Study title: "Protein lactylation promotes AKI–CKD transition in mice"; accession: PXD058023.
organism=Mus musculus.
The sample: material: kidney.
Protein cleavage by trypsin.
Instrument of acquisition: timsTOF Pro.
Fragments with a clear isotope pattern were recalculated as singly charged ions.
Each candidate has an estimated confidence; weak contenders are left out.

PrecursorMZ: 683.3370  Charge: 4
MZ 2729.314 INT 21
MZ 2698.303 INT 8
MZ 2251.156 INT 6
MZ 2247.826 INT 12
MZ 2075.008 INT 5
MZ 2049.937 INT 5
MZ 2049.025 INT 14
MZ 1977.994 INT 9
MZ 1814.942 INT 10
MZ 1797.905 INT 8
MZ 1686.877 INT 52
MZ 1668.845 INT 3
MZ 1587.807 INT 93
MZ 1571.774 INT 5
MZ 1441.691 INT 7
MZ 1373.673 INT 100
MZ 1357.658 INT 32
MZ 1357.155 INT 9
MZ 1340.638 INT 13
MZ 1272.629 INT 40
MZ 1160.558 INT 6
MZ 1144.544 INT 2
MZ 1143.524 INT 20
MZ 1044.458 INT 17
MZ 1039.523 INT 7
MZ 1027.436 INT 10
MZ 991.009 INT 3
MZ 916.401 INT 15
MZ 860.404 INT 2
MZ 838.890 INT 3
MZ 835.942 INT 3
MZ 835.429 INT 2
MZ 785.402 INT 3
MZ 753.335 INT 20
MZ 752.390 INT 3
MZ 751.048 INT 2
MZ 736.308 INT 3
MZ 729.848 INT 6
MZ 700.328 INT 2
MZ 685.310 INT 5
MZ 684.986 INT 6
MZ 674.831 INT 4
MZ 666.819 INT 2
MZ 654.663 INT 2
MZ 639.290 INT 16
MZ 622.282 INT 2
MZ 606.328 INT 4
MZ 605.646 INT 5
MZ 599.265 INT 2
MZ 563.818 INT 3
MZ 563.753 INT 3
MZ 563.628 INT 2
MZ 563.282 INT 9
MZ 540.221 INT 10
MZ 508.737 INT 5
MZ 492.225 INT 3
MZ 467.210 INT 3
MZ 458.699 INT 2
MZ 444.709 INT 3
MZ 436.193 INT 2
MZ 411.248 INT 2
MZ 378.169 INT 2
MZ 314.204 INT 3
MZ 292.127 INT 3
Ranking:
1. EHC(+57.02)IVNYQVK(+86.04)TFSGQTHGFVHR	0.75
2. HEC(+57.02)IVNYQVK(+86.04)TFSGQTHGFVHR	0.15
Observed mass: 2729.319 Da
Annotation (best match):
MZ 2729.314 INT 21 [?]
MZ 2698.303 INT 8 [?]
MZ 2251.156 INT 6 [?]
MZ 2247.826 INT 12 [?]
MZ 2075.008 INT 5 [y17-17]
MZ 2049.937 INT 5 [?]
MZ 2049.025 INT 14 [?]
MZ 1977.994 INT 9 [y16]
MZ 1814.942 INT 10 [y15]
MZ 1797.905 INT 8 [y15-17]
MZ 1686.877 INT 52 [y14]
MZ 1668.845 INT 3 [y14-18]
MZ 1587.807 INT 93 [y13]
MZ 1571.774 INT 5 [?]
MZ 1441.691 INT 7 [b11-17]
MZ 1373.673 INT 100 [y12]
MZ 1357.658 INT 32 [b10]
MZ 1357.155 INT 9 [?]
MZ 1340.638 INT 13 [b10-17]
MZ 1272.629 INT 40 [y11]
MZ 1160.558 INT 6 [b19^2]
MZ 1144.544 INT 2 [?]
MZ 1143.524 INT 20 [b9]
MZ 1044.458 INT 17 [b8]
MZ 1039.523 INT 7 [?]
MZ 1027.436 INT 10 [b8-17]
MZ 991.009 INT 3 [?]
MZ 916.401 INT 15 [b7]
MZ 860.404 INT 2 [?]
MZ 838.890 INT 3 [?]
MZ 835.942 INT 3 [?]
MZ 835.429 INT 2 [y7-18]
MZ 785.402 INT 3 [y13-18^2]
MZ 753.335 INT 20 [b6]
MZ 752.390 INT 3 [y6]
MZ 751.048 INT 2 [?]
MZ 736.308 INT 3 [b6-17]
MZ 729.848 INT 6 [b11^2]
MZ 700.328 INT 2 [?]
MZ 685.310 INT 5 [?]
MZ 684.986 INT 6 [?]
MZ 674.831 INT 4 [?]
MZ 666.819 INT 2 [?]
MZ 654.663 INT 2 [?]
MZ 639.290 INT 16 [b5]
MZ 622.282 INT 2 [?]
MZ 606.328 INT 4 [?]
MZ 605.646 INT 5 [y15^3]
MZ 599.265 INT 2 [?]
MZ 563.818 INT 3 [?]
MZ 563.753 INT 3 [b9-17^2]
MZ 563.628 INT 2 [?]
MZ 563.282 INT 9 [y10^2]
MZ 540.221 INT 10 [b4]
MZ 508.737 INT 5 [?]
MZ 492.225 INT 3 [?]
MZ 467.210 INT 3 [?]
MZ 458.699 INT 2 [b7^2]
MZ 444.709 INT 3 [?]
MZ 436.193 INT 2 [?]
MZ 411.248 INT 2 [y3]
MZ 378.169 INT 2 [?]
MZ 314.204 INT 3 [?]
MZ 292.127 INT 3 [?]